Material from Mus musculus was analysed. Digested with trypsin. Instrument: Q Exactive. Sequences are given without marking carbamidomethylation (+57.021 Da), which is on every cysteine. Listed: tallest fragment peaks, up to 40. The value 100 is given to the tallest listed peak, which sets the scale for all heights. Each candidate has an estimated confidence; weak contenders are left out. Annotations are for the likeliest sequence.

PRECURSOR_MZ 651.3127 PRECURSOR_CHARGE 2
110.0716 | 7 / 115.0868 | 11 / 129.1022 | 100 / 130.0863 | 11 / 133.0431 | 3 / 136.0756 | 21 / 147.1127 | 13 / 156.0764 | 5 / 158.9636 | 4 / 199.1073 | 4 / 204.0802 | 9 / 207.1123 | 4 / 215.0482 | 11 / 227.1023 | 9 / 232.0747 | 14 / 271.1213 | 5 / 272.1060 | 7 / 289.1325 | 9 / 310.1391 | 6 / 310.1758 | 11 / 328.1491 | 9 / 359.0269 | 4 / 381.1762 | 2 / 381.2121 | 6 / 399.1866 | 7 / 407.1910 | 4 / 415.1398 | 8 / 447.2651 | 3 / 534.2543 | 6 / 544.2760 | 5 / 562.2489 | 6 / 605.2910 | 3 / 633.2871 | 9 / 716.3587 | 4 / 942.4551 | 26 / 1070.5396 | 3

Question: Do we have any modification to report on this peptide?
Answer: No modification to report.

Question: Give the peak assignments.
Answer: 129.1022: y1-H2O+; 130.0863: y1-NH3+; 133.0431: immonium C(cam); 136.0756: immonium Y; 147.1127: y1+; 204.0802: a2+; 232.0747: b2+; 310.1391: internal PET-H2O; 310.1758: y2+; 328.1491: internal PET; 381.2121: y3+; 399.1866: internal PETA; 407.1910: internal TAYA; 544.2760: y4+; 562.2489: internal PETAY; 633.2871: internal PETAYA; 716.3587: y6+; 942.4551: y8+

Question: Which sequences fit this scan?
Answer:
  ACKPETAYAYK	99%

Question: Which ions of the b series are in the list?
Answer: b2.

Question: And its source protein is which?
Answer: Complement C5 (C5, P06684), residues 1556 to 1566; number of other genes with the same peptide: 1.